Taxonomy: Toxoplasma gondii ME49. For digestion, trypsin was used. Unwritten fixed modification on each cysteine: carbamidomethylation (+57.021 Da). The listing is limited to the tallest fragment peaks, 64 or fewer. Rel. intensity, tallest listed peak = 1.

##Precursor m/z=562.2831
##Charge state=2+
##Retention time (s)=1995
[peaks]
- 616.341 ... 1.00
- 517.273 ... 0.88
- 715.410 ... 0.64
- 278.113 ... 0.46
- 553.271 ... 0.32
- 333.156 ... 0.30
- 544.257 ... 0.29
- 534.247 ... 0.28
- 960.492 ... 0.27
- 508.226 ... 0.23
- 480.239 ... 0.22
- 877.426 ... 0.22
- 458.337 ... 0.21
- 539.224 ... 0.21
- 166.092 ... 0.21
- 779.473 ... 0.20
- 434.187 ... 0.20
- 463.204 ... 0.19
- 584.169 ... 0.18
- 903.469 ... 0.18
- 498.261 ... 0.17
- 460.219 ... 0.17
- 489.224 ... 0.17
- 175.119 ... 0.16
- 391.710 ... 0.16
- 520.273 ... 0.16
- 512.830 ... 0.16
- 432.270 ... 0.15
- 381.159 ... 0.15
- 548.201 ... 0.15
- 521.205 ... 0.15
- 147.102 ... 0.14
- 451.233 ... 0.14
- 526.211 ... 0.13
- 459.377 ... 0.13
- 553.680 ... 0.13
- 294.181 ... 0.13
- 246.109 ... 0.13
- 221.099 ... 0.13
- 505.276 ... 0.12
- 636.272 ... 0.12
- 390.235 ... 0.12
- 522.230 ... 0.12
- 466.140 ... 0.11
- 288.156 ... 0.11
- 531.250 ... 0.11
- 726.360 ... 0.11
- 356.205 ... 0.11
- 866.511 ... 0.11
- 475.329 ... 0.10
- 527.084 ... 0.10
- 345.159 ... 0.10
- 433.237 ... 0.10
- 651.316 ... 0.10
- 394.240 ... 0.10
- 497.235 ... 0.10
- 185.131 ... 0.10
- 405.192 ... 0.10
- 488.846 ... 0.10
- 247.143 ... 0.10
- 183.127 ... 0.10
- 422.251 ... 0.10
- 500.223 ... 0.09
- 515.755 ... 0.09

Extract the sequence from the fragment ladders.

The neutral mass is 1122.552 Da for the 2+ precursor at m/z 562.2831.

We read the y series from the C-terminus, starting from water plus a proton (19.018):
y1 175.119: +156.101 = R
y? 517.273: +342.154 = a stretch that the mass alone does not identify
y? 616.341: +99.068 = V
y? 715.410: +99.069 = V
y? 903.469: +188.059 = possibly G + M (order not shown)
y? 960.492: +57.023 = G
Remainder from the last y ion to MH+: 163.07 = Y

Series: b; read from: N-terminus; start: a proton (1.007):
b? 278.113: +277.106 = possibly N + Y (order not shown)
b? 508.226: +230.113 = possibly M + V (order not shown)

Given the precursor mass, the b ion at 278.113 and the y ion at 903.469 break bonds that are 57.02 apart: G
Given the precursor mass, the b ion at 278.113 and the y ion at 715.410 break bonds that are 131.04 apart: M

Together the steps give YGGMVV<gap 342.154>R, with each open stretch written as its mass.

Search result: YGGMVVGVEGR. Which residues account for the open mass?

342.154: GVEG, 342.154 by calculation
Its calculated mass is 1122.549 Da, and the precursor gives 1122.552.

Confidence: 99%
Assigned peaks:
| m/z | ion |
|---|---|
| 175.119 | y1 |
| 278.113 | b3 |
| 345.159 | int. GGMV |
| 508.226 | b5 |
| 517.273 | y5 |
| 553.271 | parent-18(2+) |
| 616.341 | y6 |
| 715.410 | y7 |
| 903.469 | y9 |
| 960.492 | y10 |